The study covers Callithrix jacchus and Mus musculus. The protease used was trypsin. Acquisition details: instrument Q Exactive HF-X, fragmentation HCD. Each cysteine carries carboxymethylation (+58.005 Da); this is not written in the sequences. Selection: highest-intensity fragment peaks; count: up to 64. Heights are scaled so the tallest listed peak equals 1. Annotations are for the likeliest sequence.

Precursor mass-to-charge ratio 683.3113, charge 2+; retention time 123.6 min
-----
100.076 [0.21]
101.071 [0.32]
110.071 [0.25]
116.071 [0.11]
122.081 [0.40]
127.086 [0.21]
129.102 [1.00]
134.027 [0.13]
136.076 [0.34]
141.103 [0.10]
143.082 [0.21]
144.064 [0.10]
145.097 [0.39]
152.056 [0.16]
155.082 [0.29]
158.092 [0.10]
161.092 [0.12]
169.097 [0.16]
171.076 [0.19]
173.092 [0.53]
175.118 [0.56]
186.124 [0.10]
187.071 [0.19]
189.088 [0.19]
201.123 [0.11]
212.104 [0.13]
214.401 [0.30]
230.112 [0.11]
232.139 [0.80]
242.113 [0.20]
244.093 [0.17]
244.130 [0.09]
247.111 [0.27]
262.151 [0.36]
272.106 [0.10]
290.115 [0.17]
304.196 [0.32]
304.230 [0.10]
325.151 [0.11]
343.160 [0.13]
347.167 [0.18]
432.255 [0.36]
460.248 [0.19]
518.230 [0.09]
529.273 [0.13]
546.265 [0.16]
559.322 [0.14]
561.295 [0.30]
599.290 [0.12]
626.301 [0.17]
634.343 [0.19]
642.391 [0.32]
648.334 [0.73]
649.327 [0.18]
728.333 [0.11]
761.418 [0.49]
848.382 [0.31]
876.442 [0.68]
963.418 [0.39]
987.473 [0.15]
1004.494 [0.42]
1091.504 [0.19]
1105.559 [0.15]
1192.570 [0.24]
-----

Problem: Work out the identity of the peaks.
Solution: y1 +R = 175.118 | y2 +G = 232.139 | y3 +D = 347.167 | y4 +I = 460.248 | y5 +V = 559.322 | y7 +CQ = 848.382 | y8 +D = 963.418 | y9 +K = 1091.504 | y9^2+ = 546.265 | b4 = 518.230 | y1-NH3 = 158.092 | a2 = 247.111 | Imm-Q = 101.071

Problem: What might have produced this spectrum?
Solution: LCKDCQVIDGR - secure

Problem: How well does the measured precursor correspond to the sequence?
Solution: The error is +1.2 ppm, given a calculated m/z of 683.3105.